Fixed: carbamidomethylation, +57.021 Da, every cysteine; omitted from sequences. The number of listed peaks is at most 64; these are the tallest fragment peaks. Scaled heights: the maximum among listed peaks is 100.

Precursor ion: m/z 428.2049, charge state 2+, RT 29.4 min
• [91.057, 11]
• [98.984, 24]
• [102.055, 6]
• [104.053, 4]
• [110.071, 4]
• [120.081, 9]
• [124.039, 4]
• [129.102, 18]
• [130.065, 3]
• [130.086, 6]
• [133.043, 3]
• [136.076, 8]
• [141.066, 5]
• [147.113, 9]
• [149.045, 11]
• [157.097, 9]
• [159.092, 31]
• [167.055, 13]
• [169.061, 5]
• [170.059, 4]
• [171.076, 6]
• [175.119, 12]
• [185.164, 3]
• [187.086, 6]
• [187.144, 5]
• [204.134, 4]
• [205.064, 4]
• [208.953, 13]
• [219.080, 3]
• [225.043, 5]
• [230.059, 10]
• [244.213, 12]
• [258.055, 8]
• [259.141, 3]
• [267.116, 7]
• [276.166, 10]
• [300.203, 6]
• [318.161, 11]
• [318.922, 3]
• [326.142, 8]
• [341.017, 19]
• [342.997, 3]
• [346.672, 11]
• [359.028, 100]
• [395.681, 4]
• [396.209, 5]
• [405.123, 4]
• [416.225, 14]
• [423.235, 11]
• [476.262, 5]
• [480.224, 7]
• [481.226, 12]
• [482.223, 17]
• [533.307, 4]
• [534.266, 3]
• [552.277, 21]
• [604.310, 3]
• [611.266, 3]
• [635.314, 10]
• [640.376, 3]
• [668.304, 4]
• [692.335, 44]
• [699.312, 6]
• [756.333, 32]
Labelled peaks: y1 +R 175.119, y2 +T 276.166, y3 +F 423.235, y4 +E 552.277, y5 +M[Oxidation] 699.312, y6 +G 756.333, b2 +VG 157.097, y2-17 259.141, y4-18 534.266, y5-64 635.314, y6-64 692.335, a2 129.102, prec-64^2+ 396.209, E immonium 102.055, M immonium 104.053, F immonium 120.081
First choice: VGM[Oxidation]EFTR
Match probability: 0.99
Formula: C36H58N10O12S | Intensity explained: 31% | Cleavages seen: 6 of 6 | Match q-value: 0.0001 | Source protein: Sulfotransferase (EHI_166030, C4MA42) | Order not fixed by the main ion series: none

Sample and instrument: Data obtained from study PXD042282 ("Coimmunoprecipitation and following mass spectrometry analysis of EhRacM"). This one is from Entamoeba histolytica HM-1:IMSS. Sample conditions: strain: HM-1:IMSS; material: trophozoites; genotype: empty vector (pEhEx-HA mock); treatment: DSP crosslinking; medium: BIS medium; extract: anti-HA co-immunoprecipitation eluate. Cleavage enzyme: trypsin. MS used: Orbitrap Fusion Lumos.